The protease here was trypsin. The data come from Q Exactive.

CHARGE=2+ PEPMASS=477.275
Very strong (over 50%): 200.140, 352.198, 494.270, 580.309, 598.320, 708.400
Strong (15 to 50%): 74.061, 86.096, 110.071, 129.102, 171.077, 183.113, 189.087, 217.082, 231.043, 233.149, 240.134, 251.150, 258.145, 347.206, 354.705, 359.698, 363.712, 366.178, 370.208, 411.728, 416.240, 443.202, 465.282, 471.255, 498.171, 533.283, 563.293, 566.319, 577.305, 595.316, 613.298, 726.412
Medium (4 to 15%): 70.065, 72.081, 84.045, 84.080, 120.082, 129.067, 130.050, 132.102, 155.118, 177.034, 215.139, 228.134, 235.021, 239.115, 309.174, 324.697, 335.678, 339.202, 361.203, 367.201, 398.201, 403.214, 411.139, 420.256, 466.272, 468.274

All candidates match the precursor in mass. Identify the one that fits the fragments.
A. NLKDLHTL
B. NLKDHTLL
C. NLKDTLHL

Pick A, NLKDLHTL.

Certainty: high, 99%
Identified fragments: 200.140 -> a2 | 494.270 -> int. KDLH | 580.309 -> y5-H2O | 598.320 -> y5 | 352.198 -> y3-H2O | 708.400 -> y6-H2O | 726.412 -> y6 | 86.096 -> imm. L/I | 110.071 -> imm. H | 363.712 -> y6++ | 370.208 -> y3 | 465.282 -> y4-H2O | 471.255 -> b4 | 233.149 -> y2 | 354.705 -> y6-H2O++ | 251.150 -> int. LH | 74.061 -> imm. T | 411.728 -> b7++ | 366.178 -> int. DLH | 84.080 -> imm. K-NH3 | 361.203 -> b6++ | 468.274 -> precursor-H2O++ | 420.256 -> y7++ | 228.134 -> b2 | 215.139 -> y2-H2O | 403.214 -> b7-NH3++ | 132.102 -> y1 | 339.202 -> b3-NH3 | 239.115 -> int. HT